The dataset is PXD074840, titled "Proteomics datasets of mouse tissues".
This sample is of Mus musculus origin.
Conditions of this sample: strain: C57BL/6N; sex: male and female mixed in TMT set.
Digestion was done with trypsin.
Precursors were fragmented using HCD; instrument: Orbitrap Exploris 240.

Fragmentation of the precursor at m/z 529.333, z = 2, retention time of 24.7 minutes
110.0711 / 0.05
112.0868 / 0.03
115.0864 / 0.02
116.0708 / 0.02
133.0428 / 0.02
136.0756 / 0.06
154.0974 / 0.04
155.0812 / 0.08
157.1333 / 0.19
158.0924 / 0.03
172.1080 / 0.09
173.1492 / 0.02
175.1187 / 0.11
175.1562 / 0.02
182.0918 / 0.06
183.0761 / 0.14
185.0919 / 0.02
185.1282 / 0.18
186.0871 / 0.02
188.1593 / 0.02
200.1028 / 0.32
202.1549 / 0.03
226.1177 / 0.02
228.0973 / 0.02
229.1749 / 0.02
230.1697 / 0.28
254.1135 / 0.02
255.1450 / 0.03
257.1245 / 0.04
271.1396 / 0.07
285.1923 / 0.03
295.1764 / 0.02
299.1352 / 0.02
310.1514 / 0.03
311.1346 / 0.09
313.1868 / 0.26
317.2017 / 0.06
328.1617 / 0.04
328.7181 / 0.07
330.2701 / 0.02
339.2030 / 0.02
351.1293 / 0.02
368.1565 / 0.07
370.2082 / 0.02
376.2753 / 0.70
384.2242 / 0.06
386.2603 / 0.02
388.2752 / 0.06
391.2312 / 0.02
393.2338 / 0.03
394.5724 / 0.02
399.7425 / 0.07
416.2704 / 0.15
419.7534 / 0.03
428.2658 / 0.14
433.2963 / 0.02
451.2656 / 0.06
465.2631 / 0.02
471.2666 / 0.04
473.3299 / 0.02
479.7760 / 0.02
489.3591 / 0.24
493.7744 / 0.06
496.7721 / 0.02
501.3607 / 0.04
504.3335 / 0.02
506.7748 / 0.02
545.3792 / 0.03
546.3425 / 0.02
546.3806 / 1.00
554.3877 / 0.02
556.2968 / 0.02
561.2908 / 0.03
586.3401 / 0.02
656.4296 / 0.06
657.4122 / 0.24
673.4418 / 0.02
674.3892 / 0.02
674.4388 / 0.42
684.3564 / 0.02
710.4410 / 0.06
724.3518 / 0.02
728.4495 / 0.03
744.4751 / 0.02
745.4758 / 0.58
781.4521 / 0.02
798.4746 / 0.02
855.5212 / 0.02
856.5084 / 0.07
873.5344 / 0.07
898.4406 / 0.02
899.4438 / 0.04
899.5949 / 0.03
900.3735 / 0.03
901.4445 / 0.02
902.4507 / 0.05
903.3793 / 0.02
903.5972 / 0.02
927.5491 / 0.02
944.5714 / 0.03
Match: IAQAQGLK[TMT6plex] - almost certain
Mods: a TMT 6/10/11-plex tag on K8
Chemical formula: C44[13C]4H85N12[15N]O13
Theoretical neutral mass: 1056.6494 Da
Intensity explained: 66%
Backbone bonds with an ion: 7 of 7
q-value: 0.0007
From protein: Adenosine 5'-monophosphoramidase HINT2 (Hint2, Q9D0S9)
Protein's organism: Mus musculus
Labelled peaks: a2+ = 157.13, int QG-CO = 158.09, int AQ-CO = 172.11, b2+ = 185.13, int QG = 186.09, int AQ = 200.10, tag ion = 230.17, int AQG = 257.12, int AQA = 271.14, a3+ = 285.19, b3-H2O+ = 295.18, b3+ = 313.19, int QAQ = 328.16, int AQGL = 370.21, y1+ = 376.28, b4+ = 384.22, y2+ = 489.36, y3+ = 546.38, y4-H2O+ = 656.43, y4-NH3+ = 657.41, y4+ = 674.44, y5-NH3+ = 728.45, y5+ = 745.48, y6-NH3+ = 856.51, y6+ = 873.53, y7-NH3+ = 927.55, y7+ = 944.57